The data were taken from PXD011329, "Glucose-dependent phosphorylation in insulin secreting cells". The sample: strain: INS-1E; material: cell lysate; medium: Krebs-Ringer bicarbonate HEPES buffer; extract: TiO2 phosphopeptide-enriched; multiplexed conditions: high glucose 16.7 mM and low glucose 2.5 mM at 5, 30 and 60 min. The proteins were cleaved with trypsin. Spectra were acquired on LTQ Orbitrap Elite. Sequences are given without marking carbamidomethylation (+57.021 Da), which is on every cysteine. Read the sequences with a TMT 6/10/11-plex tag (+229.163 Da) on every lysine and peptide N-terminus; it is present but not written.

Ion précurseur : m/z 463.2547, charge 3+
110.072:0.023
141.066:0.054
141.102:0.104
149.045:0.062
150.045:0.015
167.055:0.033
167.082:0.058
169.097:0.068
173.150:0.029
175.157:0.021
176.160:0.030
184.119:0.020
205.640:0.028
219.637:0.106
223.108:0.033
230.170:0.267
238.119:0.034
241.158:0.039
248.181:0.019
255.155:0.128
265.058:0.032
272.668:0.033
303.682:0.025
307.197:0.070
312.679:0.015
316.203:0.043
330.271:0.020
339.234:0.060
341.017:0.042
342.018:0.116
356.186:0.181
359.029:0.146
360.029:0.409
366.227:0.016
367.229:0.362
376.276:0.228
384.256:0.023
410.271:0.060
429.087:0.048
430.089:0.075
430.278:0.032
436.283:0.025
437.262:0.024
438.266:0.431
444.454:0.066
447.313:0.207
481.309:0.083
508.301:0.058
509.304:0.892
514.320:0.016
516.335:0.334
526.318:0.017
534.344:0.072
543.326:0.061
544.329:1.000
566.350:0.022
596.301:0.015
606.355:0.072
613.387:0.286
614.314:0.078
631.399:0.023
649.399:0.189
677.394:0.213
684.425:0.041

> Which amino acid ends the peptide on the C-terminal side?
K = lysine.

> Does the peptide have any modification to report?
Yes. Modification entry: phosphorylation on S7.

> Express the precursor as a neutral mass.
The expression (m/z − 1.00728) × 3 evaluates to 1386.742 Da.

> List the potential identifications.
1. HAAPAPS[+79.9663]AK (99%)

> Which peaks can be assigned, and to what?
y1: 376.276
y2: 447.313
y3: 614.314
y4^2+: 356.186
b1: 367.229
b1^2+: 184.119
b2: 438.266
b2^2+: 219.637
b3: 509.304
b3^2+: 255.155
b4: 606.355
b4^2+: 303.682
b5: 677.394
y3-98: 516.335
y3-18: 596.301
y4-98: 613.387
y4-98^2+: 307.197
y5-98: 684.425
a1: 339.234
a2: 410.271
a3: 481.309
a5: 649.399
int AP-28: 141.102
int AP: 169.097
int PS[+79.9663]: 265.058
immonium H: 110.072
intact tag: 230.170

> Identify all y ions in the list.
y1, y2, y3 and y4.

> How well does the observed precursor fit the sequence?
m/z (calc) = 463.2548; error = -0.3 ppm.